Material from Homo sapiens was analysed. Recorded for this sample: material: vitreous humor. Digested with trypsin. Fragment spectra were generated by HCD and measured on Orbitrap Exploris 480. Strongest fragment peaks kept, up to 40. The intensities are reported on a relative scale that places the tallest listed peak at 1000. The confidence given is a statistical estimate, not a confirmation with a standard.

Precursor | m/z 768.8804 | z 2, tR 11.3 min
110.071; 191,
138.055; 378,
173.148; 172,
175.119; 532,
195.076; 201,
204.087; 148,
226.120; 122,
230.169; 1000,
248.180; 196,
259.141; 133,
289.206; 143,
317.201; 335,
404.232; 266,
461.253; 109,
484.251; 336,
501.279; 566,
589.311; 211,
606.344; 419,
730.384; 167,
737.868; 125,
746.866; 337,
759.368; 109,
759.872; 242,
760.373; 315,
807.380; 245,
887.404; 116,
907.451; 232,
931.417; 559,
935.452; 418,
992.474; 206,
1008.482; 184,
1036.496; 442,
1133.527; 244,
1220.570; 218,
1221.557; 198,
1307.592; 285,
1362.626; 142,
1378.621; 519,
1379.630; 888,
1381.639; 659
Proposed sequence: [+229.1629]-SSGQW[+31.9898]QTPGATR - 90%
Calculated mass: 1535.7531 Da
Precursor error: -4.5 ppm
Share of listed intensity explained: 55%
Cleavages seen: 9 of 11
Protein match: Complement C2 (C2, P06681)
Position in protein: 66-77
Measured neutral mass: 1535.746 Da
Matched peaks: y1 175.119, int PGA 226.120, intact tag 230.169, y2-NH3 259.141, a1 289.206, b1 317.201, b2 404.232, b3 461.253, y5-NH3 484.251, y5 501.279, b4 589.311, y7 730.384, p-H2O++ 759.872, p-NH3++ 760.373, b5 807.380, y8-NH3 931.417, b6 935.452, b7 1036.496, b8 1133.527, y11 1220.570, b11 1362.626